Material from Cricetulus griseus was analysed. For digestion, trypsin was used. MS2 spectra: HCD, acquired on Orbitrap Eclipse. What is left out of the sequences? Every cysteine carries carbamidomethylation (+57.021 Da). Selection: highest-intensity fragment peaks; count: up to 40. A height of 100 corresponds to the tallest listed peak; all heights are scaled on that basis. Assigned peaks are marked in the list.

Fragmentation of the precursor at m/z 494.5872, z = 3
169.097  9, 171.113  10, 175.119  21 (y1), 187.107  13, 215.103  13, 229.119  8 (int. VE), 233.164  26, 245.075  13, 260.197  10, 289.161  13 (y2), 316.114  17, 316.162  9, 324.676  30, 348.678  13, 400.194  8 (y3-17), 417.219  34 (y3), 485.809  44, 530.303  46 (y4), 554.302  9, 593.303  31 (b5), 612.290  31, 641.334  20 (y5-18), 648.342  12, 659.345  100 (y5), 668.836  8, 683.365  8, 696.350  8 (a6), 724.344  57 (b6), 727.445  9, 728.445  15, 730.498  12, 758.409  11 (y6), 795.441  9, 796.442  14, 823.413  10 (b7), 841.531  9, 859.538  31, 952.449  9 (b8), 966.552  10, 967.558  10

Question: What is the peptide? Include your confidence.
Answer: LLHDNMVEIQNR 99%

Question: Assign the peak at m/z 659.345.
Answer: The ion y5 gives the peak at m/z 659.345; it corresponds to the last 5 residues (EIQNR), charge 1+.

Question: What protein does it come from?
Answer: DNA ligase (Lig3, G3GTU1), residues 617 to 628.

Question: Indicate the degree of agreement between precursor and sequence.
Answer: The calculated m/z equals 494.5892; accordingly, the error equals -4.0 ppm.